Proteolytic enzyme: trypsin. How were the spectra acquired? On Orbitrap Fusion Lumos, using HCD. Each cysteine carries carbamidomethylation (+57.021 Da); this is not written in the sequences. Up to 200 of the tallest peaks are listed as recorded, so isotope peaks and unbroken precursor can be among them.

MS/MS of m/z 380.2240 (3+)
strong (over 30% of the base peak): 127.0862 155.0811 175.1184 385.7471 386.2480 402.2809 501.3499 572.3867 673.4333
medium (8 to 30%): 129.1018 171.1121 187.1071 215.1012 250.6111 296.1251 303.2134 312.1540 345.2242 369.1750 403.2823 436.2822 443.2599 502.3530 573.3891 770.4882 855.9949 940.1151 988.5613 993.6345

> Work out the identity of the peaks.
- 175.1184: y1
- 303.2134: y2
- 402.2809: y3
- 501.3499: y4
- 572.3867: y5
- 673.4333: y6
- 770.4882: y7
- 385.7471: y7 2+
- 443.2599: y8 2+
- 155.0811: b2
- 369.1750: b4
- 127.0862: a2
- 171.1121: internal AV
- 187.1071: internal VD-CO
- 215.1012: internal VD
- 312.1540: internal PVD
- 386.2480: y7 2+ 13C
- 403.2823: y3 13C
- 502.3530: y4 13C
- 573.3891: y5 13C

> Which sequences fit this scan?
GPVDPTAVVKR (confidence 0.99)

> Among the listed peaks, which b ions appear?
b2 and b4.